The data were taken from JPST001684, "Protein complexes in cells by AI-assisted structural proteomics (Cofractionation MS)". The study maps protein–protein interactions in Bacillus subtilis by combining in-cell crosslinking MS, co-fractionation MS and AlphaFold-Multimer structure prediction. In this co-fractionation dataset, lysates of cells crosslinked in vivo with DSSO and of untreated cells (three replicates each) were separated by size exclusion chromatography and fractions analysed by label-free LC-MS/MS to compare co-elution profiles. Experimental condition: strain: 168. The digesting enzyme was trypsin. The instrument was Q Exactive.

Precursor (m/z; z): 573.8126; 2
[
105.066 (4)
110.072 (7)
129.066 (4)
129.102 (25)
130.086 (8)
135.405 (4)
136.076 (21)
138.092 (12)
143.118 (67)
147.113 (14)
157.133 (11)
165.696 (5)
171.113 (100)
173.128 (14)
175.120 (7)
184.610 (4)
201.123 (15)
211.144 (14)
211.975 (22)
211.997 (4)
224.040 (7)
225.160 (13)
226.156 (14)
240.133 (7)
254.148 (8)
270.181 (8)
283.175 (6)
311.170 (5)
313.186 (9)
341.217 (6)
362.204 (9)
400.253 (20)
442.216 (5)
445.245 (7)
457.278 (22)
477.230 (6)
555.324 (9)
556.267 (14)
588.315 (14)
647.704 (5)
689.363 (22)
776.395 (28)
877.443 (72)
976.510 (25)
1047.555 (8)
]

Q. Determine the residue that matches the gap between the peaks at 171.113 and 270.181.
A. The match is valine (V): gap 99.068, residue mass 99.068.

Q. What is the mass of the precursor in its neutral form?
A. 1145.611 Da, from (m/z − 1.00728) × 2.

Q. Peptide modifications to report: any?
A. Nope.

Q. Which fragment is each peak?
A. 147.11 y1, 400.25 y4, 457.28 y5, 588.32 y6, 689.36 y7, 776.40 y8, 877.44 y9, 976.51 y10, 1047.56 y11, 171.11 b2, 270.18 b3, 129.10 y1-H2O, 130.09 y1-NH3, 143.12 a2, 173.13 internal VT-CO, 201.12 internal VT, 254.15 internal PGV, 311.17 internal GPGV

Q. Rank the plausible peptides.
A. VAVTSTMGPGVK [near certain]

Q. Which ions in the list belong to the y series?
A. y1, y4, y5, y6, y7, y8, y9, y10 and y11.